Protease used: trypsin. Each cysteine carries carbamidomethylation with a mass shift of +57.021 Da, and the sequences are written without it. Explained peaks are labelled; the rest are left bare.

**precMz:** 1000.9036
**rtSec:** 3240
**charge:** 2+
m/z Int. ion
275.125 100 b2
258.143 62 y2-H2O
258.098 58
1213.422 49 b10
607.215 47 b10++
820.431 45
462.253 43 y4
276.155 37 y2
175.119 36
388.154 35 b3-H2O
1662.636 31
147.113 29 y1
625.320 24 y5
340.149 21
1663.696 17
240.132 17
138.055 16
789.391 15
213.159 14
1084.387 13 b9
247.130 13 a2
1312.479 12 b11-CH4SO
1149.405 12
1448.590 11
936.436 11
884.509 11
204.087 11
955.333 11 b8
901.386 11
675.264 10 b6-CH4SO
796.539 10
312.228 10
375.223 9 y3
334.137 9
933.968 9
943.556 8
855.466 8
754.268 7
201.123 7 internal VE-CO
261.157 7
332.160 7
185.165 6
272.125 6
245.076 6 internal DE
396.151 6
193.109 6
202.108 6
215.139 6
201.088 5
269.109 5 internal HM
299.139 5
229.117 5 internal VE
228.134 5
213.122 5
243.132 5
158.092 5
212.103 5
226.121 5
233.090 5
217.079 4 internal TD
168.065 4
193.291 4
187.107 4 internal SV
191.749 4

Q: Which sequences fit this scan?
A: HHMM[Oxidation]GETDEEYYSVEK - 98%

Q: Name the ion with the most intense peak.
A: At m/z 275.125: b2, corresponding to the first 2 residues (HH), charge 1+.

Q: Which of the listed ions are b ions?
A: b2, b8, b9 and b10.